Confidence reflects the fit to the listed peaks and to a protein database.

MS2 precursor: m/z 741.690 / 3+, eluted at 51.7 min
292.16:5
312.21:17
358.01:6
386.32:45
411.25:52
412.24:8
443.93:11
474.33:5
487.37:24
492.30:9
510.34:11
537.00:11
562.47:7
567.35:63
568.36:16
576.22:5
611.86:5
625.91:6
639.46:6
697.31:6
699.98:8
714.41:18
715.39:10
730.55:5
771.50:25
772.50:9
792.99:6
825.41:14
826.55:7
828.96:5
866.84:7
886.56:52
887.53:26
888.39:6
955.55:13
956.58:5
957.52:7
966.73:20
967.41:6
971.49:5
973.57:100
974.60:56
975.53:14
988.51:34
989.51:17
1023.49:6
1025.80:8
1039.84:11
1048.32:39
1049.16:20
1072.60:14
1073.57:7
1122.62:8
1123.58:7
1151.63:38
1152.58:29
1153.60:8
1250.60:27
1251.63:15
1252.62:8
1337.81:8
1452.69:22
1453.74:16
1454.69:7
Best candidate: KYAEFGEYYVSN(+0.98)GFGVVHR
Assignment confidence: 99%
Calculated mass: 2222.0433 Da
Intensity explained: 85%
Cleavages seen: 15 of 18
Protein match: Phosphoglycerate kinase (pgk, U1F9C7)
Organism: Cutibacterium granulosum
Measured neutral mass: 2222.048 Da
Annotated peaks:
* 292.16 = b2
* 312.21 = y2
* 386.32 = y7 2+
* 411.25 = y3
* 412.24 = y3 isotope
* 443.93 = y8 2+
* 474.33 = b4-H2O
* 487.37 = y9 2+
* 492.30 = b4
* 510.34 = y4
* 537.00 = y10 2+
* 567.35 = y5
* 568.36 = y5 isotope
* 576.22 = b9 2+
* 625.91 = b10 2+
* 639.46 = b5
* 699.98 = y12 2+
* 714.41 = y6
* 715.39 = y6 isotope
* 771.50 = y7
* 772.50 = y7 isotope
* 792.99 = y14 2+
* 825.41 = b7
* 826.55 = b7 isotope
* 828.96 = b14 2+
* 886.56 = y8
* 887.53 = y8 isotope
* 955.55 = y9-H2O
* 957.52 = y17-H2O 2+
* 966.73 = y17 2+
* 971.49 = b8-NH3
* 973.57 = y9
* 974.60 = y9 isotope
* 988.51 = b8
* 989.51 = b8 isotope
* 1048.32 = y18 2+
* 1072.60 = y10
* 1073.57 = y10 isotope
* 1151.63 = b9
* 1152.58 = b9 isotope
* 1250.60 = b10
* 1251.63 = b10 isotope
* 1452.69 = b12
* 1453.74 = b12 isotope

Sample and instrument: The origin of the sample is Cutibacterium granulosum DSM 20700. The protease used was trypsin. The fragmentation method was CID, and the measurements were made on Orbitrap Fusion Lumos. MS2 resolution: low (0.5 m/z tolerance).